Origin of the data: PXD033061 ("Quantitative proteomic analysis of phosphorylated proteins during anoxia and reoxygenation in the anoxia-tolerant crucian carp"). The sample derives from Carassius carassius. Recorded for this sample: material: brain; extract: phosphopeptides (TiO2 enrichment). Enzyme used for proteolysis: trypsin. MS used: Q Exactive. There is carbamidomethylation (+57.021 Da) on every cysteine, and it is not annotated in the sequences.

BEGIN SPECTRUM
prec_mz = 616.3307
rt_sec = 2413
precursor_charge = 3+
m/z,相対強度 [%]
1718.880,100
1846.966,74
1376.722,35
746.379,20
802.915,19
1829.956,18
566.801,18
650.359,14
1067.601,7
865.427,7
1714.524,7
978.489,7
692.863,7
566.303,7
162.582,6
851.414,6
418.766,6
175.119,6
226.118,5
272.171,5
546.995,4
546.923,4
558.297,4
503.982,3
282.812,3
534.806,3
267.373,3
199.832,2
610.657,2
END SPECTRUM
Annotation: 175.119 [y1]; 978.489 [y8]; 1376.722 [y11]; 746.379 [y12++]; 802.915 [y13++]; 1718.880 [y14]; 1067.601 [b9]; 851.414 [y14-NH3++]; 226.118 [b2-NH3]; 610.657 [parent-NH3+++]; 1846.966 [parent]
Interpretation: KNLDIERPTYTNLNR
Probability: 99%
Mods: none | Error: +0.3 ppm | Share of listed intensity explained: 70% | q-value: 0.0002 | Precursor neutral mass: 1845.970 Da | Order not fixed by the main ion series: I5-R7, P8-T9, Y10-N14